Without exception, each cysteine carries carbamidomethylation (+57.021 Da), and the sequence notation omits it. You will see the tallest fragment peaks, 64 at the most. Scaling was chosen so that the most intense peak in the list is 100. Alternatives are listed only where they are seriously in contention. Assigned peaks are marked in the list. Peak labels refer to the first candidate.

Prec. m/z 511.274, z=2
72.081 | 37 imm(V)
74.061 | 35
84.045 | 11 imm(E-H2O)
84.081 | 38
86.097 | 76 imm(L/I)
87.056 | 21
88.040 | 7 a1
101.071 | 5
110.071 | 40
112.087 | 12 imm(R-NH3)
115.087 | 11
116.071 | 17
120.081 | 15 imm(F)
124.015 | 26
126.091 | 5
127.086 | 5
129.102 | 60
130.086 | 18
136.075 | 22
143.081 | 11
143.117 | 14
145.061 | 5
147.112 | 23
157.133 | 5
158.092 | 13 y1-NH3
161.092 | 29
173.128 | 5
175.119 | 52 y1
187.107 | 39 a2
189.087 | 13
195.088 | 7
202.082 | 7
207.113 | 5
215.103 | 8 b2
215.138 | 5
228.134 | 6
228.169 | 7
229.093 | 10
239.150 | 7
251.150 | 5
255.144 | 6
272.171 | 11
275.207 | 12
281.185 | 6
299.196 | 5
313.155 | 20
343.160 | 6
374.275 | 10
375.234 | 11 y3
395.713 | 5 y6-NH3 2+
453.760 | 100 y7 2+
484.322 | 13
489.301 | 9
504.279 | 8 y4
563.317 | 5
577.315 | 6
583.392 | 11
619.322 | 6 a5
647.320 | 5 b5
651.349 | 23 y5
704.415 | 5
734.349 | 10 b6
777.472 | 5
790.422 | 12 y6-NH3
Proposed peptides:
* DVRFESIR 99%
Modifications: none | Calculated monoisotopic mass: 1020.5352 Da | Bonds covered: 7 of 7 | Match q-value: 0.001 | Neutral mass: 1020.533 Da | Order taken from the database: none

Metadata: Organism of origin: Homo sapiens. Digestion protease: trypsin. Setup: Q Exactive, HCD.